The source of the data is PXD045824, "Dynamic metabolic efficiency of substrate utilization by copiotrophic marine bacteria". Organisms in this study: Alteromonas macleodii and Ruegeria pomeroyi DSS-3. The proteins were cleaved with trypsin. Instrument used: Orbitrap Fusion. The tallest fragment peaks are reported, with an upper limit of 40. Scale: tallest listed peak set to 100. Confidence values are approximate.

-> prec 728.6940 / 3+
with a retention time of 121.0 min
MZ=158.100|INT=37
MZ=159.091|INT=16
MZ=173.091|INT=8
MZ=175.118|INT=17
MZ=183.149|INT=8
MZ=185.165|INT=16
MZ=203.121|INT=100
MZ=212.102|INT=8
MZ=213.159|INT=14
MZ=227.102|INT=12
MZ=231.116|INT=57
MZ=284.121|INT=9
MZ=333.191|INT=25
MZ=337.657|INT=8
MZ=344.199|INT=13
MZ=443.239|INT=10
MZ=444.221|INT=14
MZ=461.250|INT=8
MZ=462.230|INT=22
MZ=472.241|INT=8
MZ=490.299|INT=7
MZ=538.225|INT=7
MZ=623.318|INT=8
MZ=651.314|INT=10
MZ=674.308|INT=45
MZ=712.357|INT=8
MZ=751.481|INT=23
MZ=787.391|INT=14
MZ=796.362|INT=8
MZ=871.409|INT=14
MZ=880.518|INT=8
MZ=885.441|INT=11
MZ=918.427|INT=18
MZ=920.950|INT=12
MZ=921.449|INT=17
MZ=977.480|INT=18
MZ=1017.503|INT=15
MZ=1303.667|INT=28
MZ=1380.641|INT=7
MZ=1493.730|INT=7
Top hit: MVIVDADHPDIEQFIQWK
ID confidence: 0.90
PTMs: none
Chemical formula: C100H150N24O29S
Precursor error: -5.5 ppm
Cleavages seen: 6 of 17
Protein match: Vitamin B12-dependent ribonucleotide reductase (nrdJ, Q5LRJ1)
Protein positions: 272-289
Organism: Ruegeria pomeroyi
Neutral mass: 2183.060 Da
Residues the ladder does not order: M1-V2, D5-H8, P9-I15, W17-K18
Peak assignments: 159.091 -> imm. W; 185.165 -> internal VI-CO; 203.121 -> a2; 213.159 -> internal VI; 231.116 -> b2; 333.191 -> y2; 344.199 -> b3; 443.239 -> y3-H2O; 444.221 -> y3-NH3; 461.250 -> y3; 712.357 -> y11-NH3++; 871.409 -> y14++; 920.950 -> y15++; 921.449 -> y15++ isotope; 977.480 -> y16++; 1303.667 -> y10
Further peaks fit a co-eluting peptide: VAETAPEGSVLLVMLPDTGER, 3+, precursor 728.71. Ions: 175.118 -> y1; 462.230 -> y4; 472.241 -> b5; 674.308 -> y6; 787.391 -> y7; 918.427 -> y8; 1017.503 -> y9